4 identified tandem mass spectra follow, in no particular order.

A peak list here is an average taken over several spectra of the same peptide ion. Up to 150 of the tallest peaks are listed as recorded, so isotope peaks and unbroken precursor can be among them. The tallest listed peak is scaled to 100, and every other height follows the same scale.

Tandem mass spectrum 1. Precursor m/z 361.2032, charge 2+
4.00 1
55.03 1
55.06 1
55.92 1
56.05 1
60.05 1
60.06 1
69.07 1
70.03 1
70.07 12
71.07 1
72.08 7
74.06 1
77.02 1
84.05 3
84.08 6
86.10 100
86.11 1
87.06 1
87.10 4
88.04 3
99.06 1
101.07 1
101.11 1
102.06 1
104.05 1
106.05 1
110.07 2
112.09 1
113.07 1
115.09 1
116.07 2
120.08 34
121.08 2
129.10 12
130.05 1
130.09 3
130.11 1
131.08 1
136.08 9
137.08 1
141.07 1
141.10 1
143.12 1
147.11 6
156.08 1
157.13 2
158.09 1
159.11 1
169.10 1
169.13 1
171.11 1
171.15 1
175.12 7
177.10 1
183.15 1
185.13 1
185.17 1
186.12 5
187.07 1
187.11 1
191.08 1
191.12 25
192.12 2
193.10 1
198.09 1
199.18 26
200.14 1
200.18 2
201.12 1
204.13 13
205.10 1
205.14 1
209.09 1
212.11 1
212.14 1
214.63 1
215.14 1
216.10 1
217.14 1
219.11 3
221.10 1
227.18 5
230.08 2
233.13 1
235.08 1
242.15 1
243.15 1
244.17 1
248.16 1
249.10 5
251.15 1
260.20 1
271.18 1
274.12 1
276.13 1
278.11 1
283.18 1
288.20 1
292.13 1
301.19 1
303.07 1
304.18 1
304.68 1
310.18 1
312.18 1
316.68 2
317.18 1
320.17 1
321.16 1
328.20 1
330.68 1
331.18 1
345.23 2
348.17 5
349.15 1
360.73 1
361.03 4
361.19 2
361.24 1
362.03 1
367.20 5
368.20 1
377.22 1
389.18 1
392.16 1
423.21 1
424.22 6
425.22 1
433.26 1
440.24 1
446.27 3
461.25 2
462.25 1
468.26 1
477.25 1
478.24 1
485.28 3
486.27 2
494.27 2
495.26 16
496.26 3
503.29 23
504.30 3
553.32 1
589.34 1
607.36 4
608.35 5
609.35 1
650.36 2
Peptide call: AFGTGIR
How sure: very strong
Monoisotopic mass: 720.3919 Da
Share of listed intensity explained: 49%
Taxon: Escherichia coli
Order not shown by the fragments: none
Ions assigned: y1 +R = 175.12, y2 +I = 288.20, y3 +G = 345.23, y4 +T = 446.27, y5 +G = 503.29, y6 +F = 650.36, b2 +AF = 219.11, b3 +G = 276.13, y1-NH3 = 158.09, y2-NH3 = 271.18, y3-NH3 = 328.20, y4-H2O++ = 214.63, y5-H2O = 485.28, y5-NH3 = 486.27, y5-H2O++ = 243.15, y6-H2O++ = 316.68, a2 = 191.12, int(GI-CO) = 143.12, int(GI) = 171.11, int(FG-CO) = 177.10, int(GTG-H2O) = 198.09, int(FG) = 205.10, int(GTG) = 216.10, immonium T = 74.06, immonium L/I = 86.10, immonium R-NH3 = 112.09, immonium F = 120.08, immonium L/I 13C = 87.10, immonium F 13C = 121.08, a2 13C = 192.12, y6-H2O++ 13C = 317.18, y5 13C = 504.30

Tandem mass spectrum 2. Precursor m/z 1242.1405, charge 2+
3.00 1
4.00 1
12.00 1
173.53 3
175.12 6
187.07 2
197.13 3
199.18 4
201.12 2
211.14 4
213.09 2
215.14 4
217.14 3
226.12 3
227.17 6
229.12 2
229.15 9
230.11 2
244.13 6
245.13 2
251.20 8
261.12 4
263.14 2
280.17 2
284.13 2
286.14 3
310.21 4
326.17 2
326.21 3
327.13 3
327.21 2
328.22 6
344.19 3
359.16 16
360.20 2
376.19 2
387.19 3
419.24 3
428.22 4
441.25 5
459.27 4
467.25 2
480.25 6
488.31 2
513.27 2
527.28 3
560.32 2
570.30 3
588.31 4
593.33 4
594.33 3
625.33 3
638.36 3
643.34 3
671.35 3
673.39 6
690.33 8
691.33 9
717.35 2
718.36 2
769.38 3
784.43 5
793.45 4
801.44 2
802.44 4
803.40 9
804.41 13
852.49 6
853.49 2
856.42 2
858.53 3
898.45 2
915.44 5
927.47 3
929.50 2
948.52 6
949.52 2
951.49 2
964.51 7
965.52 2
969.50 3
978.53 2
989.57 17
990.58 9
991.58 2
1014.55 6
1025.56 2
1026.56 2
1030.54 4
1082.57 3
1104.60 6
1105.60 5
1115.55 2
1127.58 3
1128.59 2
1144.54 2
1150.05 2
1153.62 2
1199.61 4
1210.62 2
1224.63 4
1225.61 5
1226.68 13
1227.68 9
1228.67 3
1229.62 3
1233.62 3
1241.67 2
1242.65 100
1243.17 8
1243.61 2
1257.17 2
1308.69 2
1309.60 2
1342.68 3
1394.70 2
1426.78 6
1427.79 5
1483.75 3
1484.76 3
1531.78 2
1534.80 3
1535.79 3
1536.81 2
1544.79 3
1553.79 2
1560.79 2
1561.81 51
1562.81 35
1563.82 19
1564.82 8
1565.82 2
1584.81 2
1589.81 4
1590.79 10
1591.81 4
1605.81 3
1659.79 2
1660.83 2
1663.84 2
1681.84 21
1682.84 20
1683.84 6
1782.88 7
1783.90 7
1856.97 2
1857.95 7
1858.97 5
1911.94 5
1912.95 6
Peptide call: LLTMIETPTGGELYYQGQDLLK
How sure: very strong
Monoisotopic mass: 2482.2665 Da
Share of listed intensity explained: 20%
Order not shown by the fragments: G10-L13, G17-Q18, D19-K22
Ions assigned: y4 = 488.31, y6 +GQ = 673.39, y7 +Q = 801.44, y8 +Y = 964.51, y9 +Y = 1127.58, y13 = 1483.75, y14 +T = 1584.81, y15 +P = 1681.84, y16 +T = 1782.88, y17 +E = 1911.94, b2 +LL = 227.17, b3 +T = 328.22, b4 +M = 459.27, b7 +IET = 802.44, y15-H2O = 1663.84, b3-H2O = 310.21, b4-H2O = 441.25, b7-H2O = 784.43, b12-H2O = 1225.61, a2 = 199.18, p-NH3++ = 1233.62, int(IET-H2O) = 326.17, int(IET) = 344.19, y8 13C = 965.52, y9 13C = 1128.59, y13 13C = 1484.76, y15 13C = 1682.84, y15 13C2 = 1683.84, y16 13C = 1783.90, y17 13C = 1912.95

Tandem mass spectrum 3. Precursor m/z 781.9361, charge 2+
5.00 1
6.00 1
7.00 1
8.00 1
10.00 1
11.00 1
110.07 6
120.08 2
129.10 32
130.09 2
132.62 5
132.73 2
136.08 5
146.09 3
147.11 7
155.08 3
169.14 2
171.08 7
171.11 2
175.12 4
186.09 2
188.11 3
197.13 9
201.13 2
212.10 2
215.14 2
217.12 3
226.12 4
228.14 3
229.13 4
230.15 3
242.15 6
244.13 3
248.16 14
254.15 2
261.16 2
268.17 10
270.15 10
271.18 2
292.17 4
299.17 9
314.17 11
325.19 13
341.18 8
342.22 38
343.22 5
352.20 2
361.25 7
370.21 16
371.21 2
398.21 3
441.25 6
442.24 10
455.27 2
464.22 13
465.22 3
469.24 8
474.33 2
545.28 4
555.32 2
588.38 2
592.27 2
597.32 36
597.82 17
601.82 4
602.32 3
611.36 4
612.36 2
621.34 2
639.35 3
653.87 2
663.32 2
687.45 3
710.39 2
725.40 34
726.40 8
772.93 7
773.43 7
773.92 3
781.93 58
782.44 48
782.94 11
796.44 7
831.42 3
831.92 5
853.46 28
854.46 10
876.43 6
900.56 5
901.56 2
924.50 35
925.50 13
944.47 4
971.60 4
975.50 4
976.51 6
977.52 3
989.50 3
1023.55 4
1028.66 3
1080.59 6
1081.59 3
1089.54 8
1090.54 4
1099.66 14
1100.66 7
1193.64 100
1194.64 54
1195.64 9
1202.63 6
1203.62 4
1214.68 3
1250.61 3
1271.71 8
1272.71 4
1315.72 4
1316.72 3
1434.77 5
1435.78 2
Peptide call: RYGSGAAGGVVNIITK
How sure: very strong
Monoisotopic mass: 1561.8576 Da
Share of listed intensity explained: 32%
Order not shown by the fragments: R1-S4, G5-A6, G8-V10
Ions assigned: y1 +K = 147.11, y2 +T = 248.16, y3 +I = 361.25, y4 +I = 474.33, y5 +N = 588.38, y6 +V = 687.45, y9 +GGV = 900.56, y10 +A = 971.60, y12 +GA = 1099.66, b4 = 464.22, b6 +GA = 592.27, b7 +A = 663.32, b10 +GGV = 876.43, b11 +V = 975.50, b12 +N = 1089.54, b12++ = 545.28, b13 +I = 1202.63, b13++ = 601.82, b14 +I = 1315.72, y1-H2O = 129.10, y1-NH3 = 130.09, y2-H2O = 230.15, p-H2O++ = 772.93, p-NH3++ = 773.43, p++ = 781.93, immonium Y = 136.08, b4 13C = 465.22, b13++ 13C = 602.32, p-NH3++ 13C = 773.92, p++ 13C = 782.44, p++ 13C2 = 782.94, y9 13C = 901.56, b12 13C = 1090.54, y12 13C = 1100.66, b13 13C = 1203.62, b14 13C = 1316.72

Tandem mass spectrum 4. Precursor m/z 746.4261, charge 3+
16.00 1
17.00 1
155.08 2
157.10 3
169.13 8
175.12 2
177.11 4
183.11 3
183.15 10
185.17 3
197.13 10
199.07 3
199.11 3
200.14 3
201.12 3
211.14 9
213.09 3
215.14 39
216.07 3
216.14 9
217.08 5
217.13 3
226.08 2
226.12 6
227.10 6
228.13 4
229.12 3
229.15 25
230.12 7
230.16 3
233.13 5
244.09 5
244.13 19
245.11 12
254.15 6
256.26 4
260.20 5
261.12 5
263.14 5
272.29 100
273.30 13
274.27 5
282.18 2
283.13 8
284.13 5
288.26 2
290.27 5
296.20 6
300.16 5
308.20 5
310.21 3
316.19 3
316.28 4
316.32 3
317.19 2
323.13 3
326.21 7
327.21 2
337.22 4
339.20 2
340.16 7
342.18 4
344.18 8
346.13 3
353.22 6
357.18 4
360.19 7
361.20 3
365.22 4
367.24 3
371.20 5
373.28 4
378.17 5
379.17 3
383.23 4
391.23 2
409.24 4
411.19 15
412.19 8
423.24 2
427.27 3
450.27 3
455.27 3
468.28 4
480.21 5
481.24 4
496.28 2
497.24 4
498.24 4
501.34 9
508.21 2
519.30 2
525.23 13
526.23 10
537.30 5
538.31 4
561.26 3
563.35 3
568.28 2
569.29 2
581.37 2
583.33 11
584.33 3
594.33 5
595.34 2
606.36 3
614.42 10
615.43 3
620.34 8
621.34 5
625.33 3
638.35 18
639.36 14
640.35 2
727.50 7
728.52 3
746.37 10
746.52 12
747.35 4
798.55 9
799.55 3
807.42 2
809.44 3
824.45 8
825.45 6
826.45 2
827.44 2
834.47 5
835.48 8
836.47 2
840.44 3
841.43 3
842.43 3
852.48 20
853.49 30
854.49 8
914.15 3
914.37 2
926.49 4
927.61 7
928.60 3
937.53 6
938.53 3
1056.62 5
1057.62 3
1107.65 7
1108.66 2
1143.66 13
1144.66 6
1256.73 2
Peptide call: LPVVATLNE[Carboxy]LSEEALIQILK
How sure: strong
Monoisotopic mass: 2236.2566 Da
Share of listed intensity explained: 12%
Taxon: Escherichia coli
Order not shown by the fragments: L1-P2, V4-T6, L7-E9, L19-K20
Ions assigned: y2 +LK = 260.20, y3 +I = 373.28, y4 +Q = 501.34, y5 +I = 614.42, y6 +L = 727.50, y7 +A = 798.55, y8 +E = 927.61, y9 +E = 1056.62, y10 +S = 1143.66, y11 +L = 1256.73, b2 +LP = 211.14, b3 +V = 310.21, b6 +VAT = 581.37, b6-H2O = 563.35, a2 = 183.15, y5 13C = 615.43, y7 13C = 799.55, y8 13C = 928.60, y9 13C = 1057.62, y10 13C = 1144.66

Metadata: The sample is from Escherichia coli. For these spectra the fragmentation method was HCD.